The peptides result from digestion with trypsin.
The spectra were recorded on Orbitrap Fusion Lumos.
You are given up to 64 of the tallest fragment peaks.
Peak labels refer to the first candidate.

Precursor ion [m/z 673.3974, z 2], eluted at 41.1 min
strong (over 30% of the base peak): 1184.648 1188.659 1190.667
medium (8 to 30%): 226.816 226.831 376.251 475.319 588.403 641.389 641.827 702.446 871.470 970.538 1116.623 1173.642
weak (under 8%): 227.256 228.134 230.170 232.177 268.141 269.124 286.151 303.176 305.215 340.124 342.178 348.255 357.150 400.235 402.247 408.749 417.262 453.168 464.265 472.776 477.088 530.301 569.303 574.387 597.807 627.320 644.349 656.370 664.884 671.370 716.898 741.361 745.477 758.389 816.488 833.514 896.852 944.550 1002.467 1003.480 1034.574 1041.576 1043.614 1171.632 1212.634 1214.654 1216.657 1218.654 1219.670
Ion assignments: {"303.176": "y2", "402.247": "y3", "530.301": "y4", "644.349": "y5", "758.389": "y6", "871.470": "y7", "970.538": "y8", "376.251": "b1", "475.319": "b2", "588.403": "b3", "702.446": "b4", "816.488": "b5", "944.550": "b6", "1043.614": "b7", "286.151": "y2-NH3", "627.320": "y5-NH3", "741.361": "y6-NH3", "348.255": "a1", "664.884": "p-NH3++", "342.178": "internal LNN", "357.150": "internal NNQ", "305.215": "cleaved tag"}
Putative peptide: (+304.21)-AVLNNQVQR (prob. 99%)
Mods: a TMTpro tag on the N-terminus
Elemental formula: C51[13C]7H101N17[15N]2O17
Calculated monoisotopic mass: 1344.7798 Da
Precursor mass error: +0.3 ppm
Bonds covered: 7 of 8